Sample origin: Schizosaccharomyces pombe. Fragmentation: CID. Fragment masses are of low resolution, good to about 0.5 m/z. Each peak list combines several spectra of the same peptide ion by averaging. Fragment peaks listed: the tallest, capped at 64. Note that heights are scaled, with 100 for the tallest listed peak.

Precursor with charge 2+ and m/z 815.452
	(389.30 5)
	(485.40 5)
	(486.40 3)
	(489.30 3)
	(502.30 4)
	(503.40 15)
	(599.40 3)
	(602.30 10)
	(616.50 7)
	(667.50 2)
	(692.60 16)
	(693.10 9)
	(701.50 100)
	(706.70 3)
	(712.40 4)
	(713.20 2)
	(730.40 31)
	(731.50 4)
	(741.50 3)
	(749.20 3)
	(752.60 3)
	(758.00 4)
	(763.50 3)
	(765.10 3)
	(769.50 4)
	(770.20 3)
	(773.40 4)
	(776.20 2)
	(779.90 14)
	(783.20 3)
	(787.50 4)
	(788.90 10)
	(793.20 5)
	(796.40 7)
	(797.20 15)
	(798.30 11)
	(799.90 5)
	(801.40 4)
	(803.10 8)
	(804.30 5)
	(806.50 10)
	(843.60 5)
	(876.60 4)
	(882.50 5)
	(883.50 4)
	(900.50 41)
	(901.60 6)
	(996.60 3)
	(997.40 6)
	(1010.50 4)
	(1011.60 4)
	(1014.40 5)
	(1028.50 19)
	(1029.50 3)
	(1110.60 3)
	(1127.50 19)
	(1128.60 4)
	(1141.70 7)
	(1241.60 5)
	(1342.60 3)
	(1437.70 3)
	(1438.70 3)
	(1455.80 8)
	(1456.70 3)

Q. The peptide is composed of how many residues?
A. It contains 14 residues.

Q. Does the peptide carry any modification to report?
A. None.

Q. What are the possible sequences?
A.
  DLPYLQGLNINTIR: 99%

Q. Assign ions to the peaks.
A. y3 389.30, b4 489.30, y4 503.40, y5-NH3 599.40, b5 602.30, y5 616.50, y12-H2O++ 692.60, y12++ 701.50, y6 or b6 730.40, y13++ 758.00, b7-H2O 769.50, b7 787.50, parent-H2O++ 806.50, y7 843.60, y8 900.50, y8 13C 901.60, b9-H2O 996.60, y9-H2O 1010.50, b9 1014.40, y9 1028.50, y9 13C 1029.50, b10-NH3 1110.60, b10 1127.50, b10 13C 1128.60, y10 1141.70, b11 1241.60, b12 1342.60, b13-H2O 1437.70, b13 1455.80, b13 13C 1456.70

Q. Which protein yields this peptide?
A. 1,3-beta-glucanosyltransferase gas5 (gas5, O13692), residues 73 to 86.